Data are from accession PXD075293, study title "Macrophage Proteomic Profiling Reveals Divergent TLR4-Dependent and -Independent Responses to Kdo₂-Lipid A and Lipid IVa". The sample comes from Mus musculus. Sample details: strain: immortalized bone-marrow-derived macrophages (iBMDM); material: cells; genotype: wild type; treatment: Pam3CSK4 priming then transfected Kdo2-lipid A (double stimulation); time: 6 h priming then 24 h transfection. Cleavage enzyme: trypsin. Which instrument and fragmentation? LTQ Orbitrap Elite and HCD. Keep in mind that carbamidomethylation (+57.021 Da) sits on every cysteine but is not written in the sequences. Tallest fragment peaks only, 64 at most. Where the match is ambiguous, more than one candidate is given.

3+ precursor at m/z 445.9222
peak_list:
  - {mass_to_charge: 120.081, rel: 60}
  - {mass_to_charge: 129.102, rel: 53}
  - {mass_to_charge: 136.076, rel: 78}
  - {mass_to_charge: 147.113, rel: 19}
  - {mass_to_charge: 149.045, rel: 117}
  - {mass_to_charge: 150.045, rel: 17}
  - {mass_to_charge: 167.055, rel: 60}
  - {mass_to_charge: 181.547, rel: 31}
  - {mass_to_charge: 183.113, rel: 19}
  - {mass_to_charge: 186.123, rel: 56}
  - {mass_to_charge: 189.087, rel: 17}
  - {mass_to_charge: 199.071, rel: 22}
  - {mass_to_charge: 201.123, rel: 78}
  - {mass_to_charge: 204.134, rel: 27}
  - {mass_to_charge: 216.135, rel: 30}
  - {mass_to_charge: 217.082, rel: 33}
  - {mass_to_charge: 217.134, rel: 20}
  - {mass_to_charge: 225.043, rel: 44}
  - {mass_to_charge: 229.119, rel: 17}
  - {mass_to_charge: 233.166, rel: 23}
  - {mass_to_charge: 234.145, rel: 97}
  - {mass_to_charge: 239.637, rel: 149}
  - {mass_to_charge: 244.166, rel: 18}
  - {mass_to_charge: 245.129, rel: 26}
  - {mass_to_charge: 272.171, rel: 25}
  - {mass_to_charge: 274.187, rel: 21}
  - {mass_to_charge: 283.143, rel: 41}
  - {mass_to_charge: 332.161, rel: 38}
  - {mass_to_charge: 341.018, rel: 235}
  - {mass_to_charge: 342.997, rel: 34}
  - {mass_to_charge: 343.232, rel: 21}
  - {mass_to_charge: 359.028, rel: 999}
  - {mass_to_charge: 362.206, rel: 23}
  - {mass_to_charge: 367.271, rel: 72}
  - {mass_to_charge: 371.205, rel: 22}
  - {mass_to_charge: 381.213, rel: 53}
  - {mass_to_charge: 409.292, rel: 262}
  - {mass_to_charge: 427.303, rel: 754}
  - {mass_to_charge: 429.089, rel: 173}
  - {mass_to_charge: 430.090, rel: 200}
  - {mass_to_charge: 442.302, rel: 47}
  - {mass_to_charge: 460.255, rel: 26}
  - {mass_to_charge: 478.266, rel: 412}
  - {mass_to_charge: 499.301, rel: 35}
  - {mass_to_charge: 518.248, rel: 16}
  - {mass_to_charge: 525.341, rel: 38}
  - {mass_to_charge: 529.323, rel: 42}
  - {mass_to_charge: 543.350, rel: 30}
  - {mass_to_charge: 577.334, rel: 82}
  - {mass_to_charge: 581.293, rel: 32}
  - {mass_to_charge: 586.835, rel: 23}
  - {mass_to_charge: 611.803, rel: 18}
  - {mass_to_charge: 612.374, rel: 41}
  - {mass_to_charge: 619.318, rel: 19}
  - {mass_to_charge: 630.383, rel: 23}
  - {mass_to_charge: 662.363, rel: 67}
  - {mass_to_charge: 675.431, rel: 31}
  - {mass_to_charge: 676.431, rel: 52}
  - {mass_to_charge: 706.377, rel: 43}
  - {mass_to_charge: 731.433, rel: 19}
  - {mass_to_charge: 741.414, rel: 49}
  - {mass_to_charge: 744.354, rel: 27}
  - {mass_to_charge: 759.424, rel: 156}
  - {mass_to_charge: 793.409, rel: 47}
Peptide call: KITVTSEVPFSK, secure
Modified residues: none
Formula: C61H102N14O19
Calculated mass: 1334.7446 Da
Precursor mass error: +0.2 ppm
Bond coverage: 9 of 11
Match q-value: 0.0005
Protein's organism: Mus musculus
Neutral mass: 1334.745 Da
Ion assignments: immonium F = 120.08; y1-H2O+ = 129.10; y1+ = 147.11; y2-H2O+ = 216.14; y2+ = 234.15; y4++ = 239.64; internal-PFS = 332.16; b3+ = 343.23; y3+ = 381.21; b4+ = 442.30; y4-H2O+ = 460.26; y4+ = 478.27; b5-H2O+ = 525.34; b5+ = 543.35; y5+ = 577.33; b6-H2O+ = 612.37; b6+ = 630.38; y6+ = 706.38; a7+ = 731.43; b7-H2O+ = 741.41; b7+ = 759.42; y7+ = 793.41